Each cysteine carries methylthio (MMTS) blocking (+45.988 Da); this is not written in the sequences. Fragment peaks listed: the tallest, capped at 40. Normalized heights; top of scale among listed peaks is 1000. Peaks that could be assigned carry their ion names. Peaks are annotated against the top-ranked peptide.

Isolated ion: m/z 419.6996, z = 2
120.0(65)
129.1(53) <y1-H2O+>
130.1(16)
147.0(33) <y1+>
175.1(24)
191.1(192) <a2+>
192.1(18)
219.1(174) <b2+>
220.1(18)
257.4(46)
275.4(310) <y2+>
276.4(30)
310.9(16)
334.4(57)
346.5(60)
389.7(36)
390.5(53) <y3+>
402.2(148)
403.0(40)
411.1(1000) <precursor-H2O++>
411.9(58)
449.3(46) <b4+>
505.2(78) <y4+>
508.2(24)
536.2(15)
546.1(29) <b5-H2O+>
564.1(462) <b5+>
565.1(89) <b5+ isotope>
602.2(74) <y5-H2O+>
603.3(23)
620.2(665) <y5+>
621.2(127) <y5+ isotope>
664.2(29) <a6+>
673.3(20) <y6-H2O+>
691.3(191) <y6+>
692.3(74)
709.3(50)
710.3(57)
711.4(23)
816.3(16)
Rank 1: FADDDKK
Estimated confidence: 0.99
Theoretical neutral mass: 837.3868 Da
Mass error: -2.6 ppm
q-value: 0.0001
Order taken from the database: none

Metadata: The biological source of the sample is Bemisia tabaci. The sample: material: whole adult insects; medium: cotton seedlings. Digestion was done with trypsin. Instrument of acquisition: LTQ Orbitrap Velos. MS2 resolution: low (0.5 m/z tolerance).